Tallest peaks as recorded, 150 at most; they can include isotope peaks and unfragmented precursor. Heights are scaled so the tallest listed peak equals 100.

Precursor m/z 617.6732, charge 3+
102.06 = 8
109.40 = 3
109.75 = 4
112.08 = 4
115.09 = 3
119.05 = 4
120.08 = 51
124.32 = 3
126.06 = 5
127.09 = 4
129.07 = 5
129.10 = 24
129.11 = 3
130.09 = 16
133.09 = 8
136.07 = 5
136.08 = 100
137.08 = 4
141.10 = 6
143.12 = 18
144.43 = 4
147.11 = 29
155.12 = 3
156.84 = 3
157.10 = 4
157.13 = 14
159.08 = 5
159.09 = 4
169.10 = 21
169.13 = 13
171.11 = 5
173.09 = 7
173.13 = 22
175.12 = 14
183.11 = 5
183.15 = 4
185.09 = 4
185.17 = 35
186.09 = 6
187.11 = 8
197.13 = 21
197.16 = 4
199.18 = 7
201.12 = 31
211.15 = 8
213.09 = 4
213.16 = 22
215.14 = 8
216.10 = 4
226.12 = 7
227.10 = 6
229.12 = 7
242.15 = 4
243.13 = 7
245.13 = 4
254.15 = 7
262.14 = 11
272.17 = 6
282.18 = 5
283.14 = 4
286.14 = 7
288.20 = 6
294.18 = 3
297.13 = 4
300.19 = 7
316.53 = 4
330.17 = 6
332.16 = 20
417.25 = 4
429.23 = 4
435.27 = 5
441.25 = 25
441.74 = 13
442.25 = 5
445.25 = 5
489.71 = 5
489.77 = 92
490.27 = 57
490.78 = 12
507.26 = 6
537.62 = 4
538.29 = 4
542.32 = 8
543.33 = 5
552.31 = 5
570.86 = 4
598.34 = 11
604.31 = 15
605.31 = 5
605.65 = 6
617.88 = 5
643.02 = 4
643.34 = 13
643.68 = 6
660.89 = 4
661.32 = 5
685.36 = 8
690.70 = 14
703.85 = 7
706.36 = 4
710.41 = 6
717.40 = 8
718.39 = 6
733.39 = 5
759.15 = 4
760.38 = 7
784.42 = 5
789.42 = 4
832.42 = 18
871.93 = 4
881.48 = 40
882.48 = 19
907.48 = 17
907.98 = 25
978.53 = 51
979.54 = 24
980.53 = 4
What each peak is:
136.08,imm(Y)
489.77,y8^2+
490.27,y8^2+ M+1
120.08,imm(F)
978.53,y8
881.48,y7
185.17,a2
201.12,internal SL
147.11,y1
441.25,y7^2+
129.10,y1-H2O
979.54,y8 M+1
213.16,b2
173.13,internal SL-CO
169.10,internal PA
197.13,internal PV
332.16,internal PAY
882.48,y7 M+1
130.09,y1-NH3
169.13,internal PV-CO
490.78,y8^2+ M+2
262.14,y2
542.32,b5
187.11,internal VS
685.36,y5
102.06,imm(E)
215.14,internal LE-CO
717.40,internal PPVFYL
243.13,internal LE
229.12,internal LN[Deamidated]
300.19,b3
710.41,b7
141.10,internal PA-CO
507.26,internal PVFY
227.10,internal EP
330.17,internal SLE
183.11,internal SL-H2O
784.42,y6
543.33,b5 M+1
282.18,b3-H2O
980.53,y8 M+2
429.23,internal VSLE
538.29,y4
137.08,imm(Y) M+1
294.18,internal PPV
Candidate: IVSLEPAYPPVFYLN[Deamidated]K (very high, 99%)
Modified residues: deamidation on N15
Formula: C91H135N17O24
Error: +6.0 ppm
Bonds covered: 11 of 15

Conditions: Sample from Homo sapiens. The digesting enzyme was trypsin. Which fragmentation method? HCD.